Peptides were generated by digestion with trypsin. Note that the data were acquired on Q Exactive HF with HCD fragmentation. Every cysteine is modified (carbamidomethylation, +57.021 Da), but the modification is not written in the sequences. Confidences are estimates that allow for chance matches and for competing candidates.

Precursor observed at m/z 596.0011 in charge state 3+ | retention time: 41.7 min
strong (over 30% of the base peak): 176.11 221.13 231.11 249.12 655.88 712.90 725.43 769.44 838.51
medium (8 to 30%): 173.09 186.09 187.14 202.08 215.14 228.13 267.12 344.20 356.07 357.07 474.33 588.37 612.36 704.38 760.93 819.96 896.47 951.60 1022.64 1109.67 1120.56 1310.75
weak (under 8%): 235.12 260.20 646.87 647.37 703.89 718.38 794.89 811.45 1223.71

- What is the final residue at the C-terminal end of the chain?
  That is lysine (K).

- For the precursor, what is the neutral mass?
  By the relation M = (m/z − 1.00728) × 3, M is 1784.981 Da.

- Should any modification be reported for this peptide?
  Yes. Modification(s): hydroxyisobutyrylation on K13.

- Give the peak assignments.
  [(187.14, "internal-TL-CO"), (202.08, "internal-NS"), (215.14, "internal-TL"), (221.13, "a2+"), (228.13, "internal-LN"), (231.11, "b2-H2O+"), (249.12, "b2+"), (260.20, "y2+"), (344.20, "b3-H2O+"), (474.33, "y3+"), (588.37, "y4+"), (612.36, "y10++"), (646.87, "y11-H2O++"), (647.37, "y11-NH3++"), (655.88, "y11++"), (703.89, "y12-H2O++"), (704.38, "y12-NH3++"), (712.90, "y12++"), (725.43, "y5+"), (760.93, "y13-NH3++"), (769.44, "y13++"), (819.96, "y14++"), (838.51, "y6+"), (951.60, "y7+"), (1022.64, "y8+"), (1109.67, "y9+"), (1223.71, "y10+"), (1310.75, "y11+")]

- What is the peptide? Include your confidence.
  FTLNSNSALLHNK[hydroxyisobutyryl]LK, 0.90

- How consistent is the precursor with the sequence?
  Theoretical m/z 596.0001; mass error +1.7 ppm.

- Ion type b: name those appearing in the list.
  b2.

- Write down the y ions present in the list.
  y2, y3, y4, y5, y6, y7, y8, y9, y10, y11, y12, y13 and y14.